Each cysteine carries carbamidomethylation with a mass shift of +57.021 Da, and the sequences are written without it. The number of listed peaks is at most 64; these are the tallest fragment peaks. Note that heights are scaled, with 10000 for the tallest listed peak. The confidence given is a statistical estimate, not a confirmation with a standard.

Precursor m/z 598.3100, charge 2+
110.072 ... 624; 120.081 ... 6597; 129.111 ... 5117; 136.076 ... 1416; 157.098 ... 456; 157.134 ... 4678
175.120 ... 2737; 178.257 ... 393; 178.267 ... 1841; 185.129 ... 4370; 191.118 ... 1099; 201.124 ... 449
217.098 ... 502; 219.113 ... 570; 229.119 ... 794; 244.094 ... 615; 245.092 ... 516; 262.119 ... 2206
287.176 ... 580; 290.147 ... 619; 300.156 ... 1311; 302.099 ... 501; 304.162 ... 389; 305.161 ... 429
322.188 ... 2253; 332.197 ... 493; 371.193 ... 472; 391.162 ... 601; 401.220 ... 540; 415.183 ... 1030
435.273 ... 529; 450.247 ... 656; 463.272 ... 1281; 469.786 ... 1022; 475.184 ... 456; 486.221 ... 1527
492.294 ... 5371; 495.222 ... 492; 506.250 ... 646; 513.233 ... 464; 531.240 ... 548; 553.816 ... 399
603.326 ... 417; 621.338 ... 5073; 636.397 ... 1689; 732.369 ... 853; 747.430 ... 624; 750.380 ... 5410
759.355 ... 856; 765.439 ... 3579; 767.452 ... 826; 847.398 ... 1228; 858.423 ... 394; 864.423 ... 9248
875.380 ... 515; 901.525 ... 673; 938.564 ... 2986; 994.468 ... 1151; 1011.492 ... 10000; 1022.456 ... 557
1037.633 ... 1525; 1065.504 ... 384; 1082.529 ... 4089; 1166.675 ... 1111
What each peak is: 1011.49 is y(8), 864.42 is y(7), 120.08 is imm. F, 750.38 is y(6), 492.29 is y(4), 621.34 is y(5), 157.13 is a(2), 185.13 is b(2), 1082.53 is y(9), 175.12 is y(1), 322.19 is y(2), 262.12 is int FN, 300.16 is int EGI, 847.40 is y(7)-NH3, 994.47 is y(8)-NH3, 191.12 is int AF-CO, 732.37 is y(6)-H2O, 506.25 is y(8)(2+), 244.09 is int NE, 391.16 is int FNE, 219.11 is int AF, 435.27 is y(3), 332.20 is b(3), 305.16 is y(2)-NH3, 603.33 is y(5)-H2O, 1065.50 is y(9)-NH3
Top hit: LAFNEEGIFR, probability 99%
Modifications: none; Molecular formula: C55H82N14O16; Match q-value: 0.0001; From protein: Glutathione S-transferase protein (gste, Q2K0J9); Species: Rhizobium etli; Stretches of unproven order: none

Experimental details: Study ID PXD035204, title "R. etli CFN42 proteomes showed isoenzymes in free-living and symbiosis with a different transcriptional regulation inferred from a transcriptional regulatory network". In terms of species, the sample is from Rhizobium etli CFN 42. Recorded for this sample: strain: CFN42; material: free-living cells; setting: free-living culture; time: 6 h growth; medium: minimal medium with ammonium chloride and succinate. Enzyme: trypsin. Mass spectrometer: LTQ. Fragmentation method: HCD.